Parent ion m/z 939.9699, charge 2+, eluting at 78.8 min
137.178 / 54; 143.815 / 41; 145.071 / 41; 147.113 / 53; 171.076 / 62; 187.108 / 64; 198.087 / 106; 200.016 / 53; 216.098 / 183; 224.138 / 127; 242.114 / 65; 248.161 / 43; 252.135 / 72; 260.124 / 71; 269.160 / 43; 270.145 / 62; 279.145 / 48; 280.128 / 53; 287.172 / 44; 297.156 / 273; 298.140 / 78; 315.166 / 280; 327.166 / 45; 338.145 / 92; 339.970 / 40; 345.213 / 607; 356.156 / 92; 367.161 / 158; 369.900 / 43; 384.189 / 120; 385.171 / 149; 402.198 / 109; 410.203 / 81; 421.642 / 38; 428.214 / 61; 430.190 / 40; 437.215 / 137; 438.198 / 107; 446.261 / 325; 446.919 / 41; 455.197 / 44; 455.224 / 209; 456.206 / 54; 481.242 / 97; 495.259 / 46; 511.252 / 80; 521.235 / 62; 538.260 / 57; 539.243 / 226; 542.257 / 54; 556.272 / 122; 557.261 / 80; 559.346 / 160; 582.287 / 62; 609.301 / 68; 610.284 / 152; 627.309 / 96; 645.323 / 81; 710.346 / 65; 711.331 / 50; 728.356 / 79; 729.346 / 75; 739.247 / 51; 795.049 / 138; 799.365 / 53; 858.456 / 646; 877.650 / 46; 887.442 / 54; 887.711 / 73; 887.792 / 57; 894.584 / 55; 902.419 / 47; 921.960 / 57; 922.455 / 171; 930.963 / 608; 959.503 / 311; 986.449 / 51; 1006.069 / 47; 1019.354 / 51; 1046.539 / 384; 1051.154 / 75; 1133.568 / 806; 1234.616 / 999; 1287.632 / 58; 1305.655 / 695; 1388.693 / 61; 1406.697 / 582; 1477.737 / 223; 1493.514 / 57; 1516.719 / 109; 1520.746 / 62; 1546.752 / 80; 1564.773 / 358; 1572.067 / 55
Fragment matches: 1234.616 y12; 1133.568 y11; 1305.655 y13; 858.456 y8; 930.963 p-H2O++; 345.213 y3; 1406.697 y14; 1046.539 y10; 1564.773 y16; 446.261 y4; 959.503 y9; 315.166 b3; 297.156 b3-H2O; 1477.737 y15; 455.224 b5-H2O; 216.098 b2; 559.346 y5; 385.171 b4-NH3; 556.272 b6-H2O; 384.189 b4-H2O; 402.198 b4; 1516.719 b16-H2O; 198.087 b2-H2O; 627.309 b7-H2O; 645.323 b7; 1546.752 y16-H2O; 557.261 b6-NH3; 728.356 b8-H2O; 298.140 b3-NH3; 729.346 b8-NH3; 260.124 internal SAT; 609.301 y12-NH3++; 242.114 internal SAT-H2O; 187.108 internal SV; 1388.693 y14-H2O; 1287.632 y13-H2O; 456.206 b5-NH3; 147.113 y1; 902.419 b10-H2O; 287.172 a3; 248.161 y2
Sequence: QSVSATATSSTPSDITPTK, probability 99%
Modified residues: none; Molecular formula: C77H131N21O33; Theoretical neutral mass: 1877.9218 Da; Precursor mass error: +1.8 ppm; Matched intensity: 72%; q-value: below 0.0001; Protein: Protein MBD-R2 (MBD-R2, Q9VGA4); Protein positions: 725-743

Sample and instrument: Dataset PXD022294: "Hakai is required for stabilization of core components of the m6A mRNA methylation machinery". Organism of origin: Drosophila melanogaster. Sample details: strain: S2R+; material: cells; genotype: control knockdown (lacZ dsRNA). Proteins were proteolysed with trypsin. Data were collected with HCD fragmentation on Q Exactive Plus.